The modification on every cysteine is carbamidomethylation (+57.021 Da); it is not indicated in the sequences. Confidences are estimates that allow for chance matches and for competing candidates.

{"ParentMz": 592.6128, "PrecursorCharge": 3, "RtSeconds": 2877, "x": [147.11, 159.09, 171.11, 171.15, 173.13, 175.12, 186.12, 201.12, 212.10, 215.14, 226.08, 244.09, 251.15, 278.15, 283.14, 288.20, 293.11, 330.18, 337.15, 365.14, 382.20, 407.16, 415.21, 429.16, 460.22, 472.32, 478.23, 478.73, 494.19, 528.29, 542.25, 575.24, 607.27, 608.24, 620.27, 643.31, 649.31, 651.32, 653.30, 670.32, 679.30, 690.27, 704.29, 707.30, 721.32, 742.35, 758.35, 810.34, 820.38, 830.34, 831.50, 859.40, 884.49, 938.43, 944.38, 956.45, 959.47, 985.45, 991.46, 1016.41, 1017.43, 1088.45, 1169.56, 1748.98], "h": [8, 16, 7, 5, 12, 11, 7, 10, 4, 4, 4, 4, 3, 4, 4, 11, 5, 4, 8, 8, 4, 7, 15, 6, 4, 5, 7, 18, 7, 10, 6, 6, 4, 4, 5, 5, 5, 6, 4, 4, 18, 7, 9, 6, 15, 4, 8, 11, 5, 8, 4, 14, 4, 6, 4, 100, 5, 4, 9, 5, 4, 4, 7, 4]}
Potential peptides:
* ISGGYENVPTDDIHMK, probability 99%
Modified residues: none | Calculated monoisotopic mass: 1774.8196 Da | Backbone bonds with an ion: 11 of 15 | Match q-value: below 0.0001 | Protein: Procollagen-lysine,2-oxoglutarate 5-dioxygenase 2 (PLOD2, O00469) | Residues: 599-614 | Species: Homo sapiens | Observed mass: 1774.817 Da | Order not fixed by the main ion series: I1-S2, G3-Y5
Ions assigned: 147.11 (y1), 173.13 (a2), 201.12 (b2), 226.08 (EN-H2O internal), 244.09 (EN internal), 251.15 (IH internal), 278.15 (y2), 293.11 (YE internal), 365.14 (SGGY internal), 407.16 (YEN internal), 415.21 (y3), 429.16 (PTDD internal), 460.22 (b5-H2O), 478.23 (b5), 478.73 (y8++), 528.29 (y4), 607.27 (b6), 679.30 (PTDDIH internal), 704.29 (b7-NH3), 721.32 (b7), 758.35 (y6), 820.38 (b8), 859.40 (y7), 938.43 (y8-H2O), 956.45 (y8), 1169.56 (y10)

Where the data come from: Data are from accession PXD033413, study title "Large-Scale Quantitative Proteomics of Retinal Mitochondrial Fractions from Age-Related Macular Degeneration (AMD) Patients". The sample was sourced from Homo sapiens. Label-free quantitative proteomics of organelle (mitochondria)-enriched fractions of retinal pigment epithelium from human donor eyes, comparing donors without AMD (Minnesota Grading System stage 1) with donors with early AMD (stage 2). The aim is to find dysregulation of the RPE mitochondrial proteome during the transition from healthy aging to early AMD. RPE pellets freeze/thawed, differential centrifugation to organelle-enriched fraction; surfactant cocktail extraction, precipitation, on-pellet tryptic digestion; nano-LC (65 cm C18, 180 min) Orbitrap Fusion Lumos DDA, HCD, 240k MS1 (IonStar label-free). Experimental condition: material: retinal pigment epithelium, organelle-enriched fraction; clinical group: early AMD (Minnesota Grading System stage 2). The peptides come from proteins digested with trypsin. Acquired on Orbitrap Fusion Lumos.